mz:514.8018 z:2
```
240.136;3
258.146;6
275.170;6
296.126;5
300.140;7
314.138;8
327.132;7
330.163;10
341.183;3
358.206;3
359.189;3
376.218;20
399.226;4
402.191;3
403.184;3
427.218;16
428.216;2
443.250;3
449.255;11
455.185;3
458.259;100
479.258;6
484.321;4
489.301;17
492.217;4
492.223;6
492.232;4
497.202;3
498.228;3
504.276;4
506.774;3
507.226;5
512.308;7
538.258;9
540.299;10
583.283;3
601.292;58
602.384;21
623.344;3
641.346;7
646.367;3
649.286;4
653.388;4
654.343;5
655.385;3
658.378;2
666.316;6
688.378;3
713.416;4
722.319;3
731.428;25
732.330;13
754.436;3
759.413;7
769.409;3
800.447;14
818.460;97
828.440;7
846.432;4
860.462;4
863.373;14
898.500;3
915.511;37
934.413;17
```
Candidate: LPSELLTQK
Confidence: very high, 99%
Alternatives: -
Mods: none; Elemental formula: C46H81N11O15; Monoisotopic mass: 1027.5914 Da; Mass error: -2.2 ppm; Share of listed intensity explained: 62%; Cleavages seen: 7 of 8; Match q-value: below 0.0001; Observed mass: 1027.589 Da; Residues whose order the peaks leave open: Q8-K9
Marked peaks:
ion	m/z
y2+	275.170
y3+	376.218
y4+	489.301
y5+	602.384
y6+	731.428
y7+	818.460
y8+	915.511
y8++	458.259
b4+	427.218
b5+	540.299
b6+	653.388
b7+	754.436
y2-NH3+	258.146
y3-H2O+	358.206
y3-NH3+	359.189
y6-H2O+	713.416
y7-H2O+	800.447
y8-H2O++	449.255
a5+	512.308
int(SEL)	330.163
int(SELL)	443.250
int(PSELLT)	641.346

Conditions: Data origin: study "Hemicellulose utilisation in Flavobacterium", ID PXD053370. Source species: Flavobacterium sp. F52. Sample conditions: strain: DSM2064 (UW101); material: whole cells; medium: minimal A medium with xyloglucan. Proteolysis was carried out with trypsin. The data come from Orbitrap Fusion.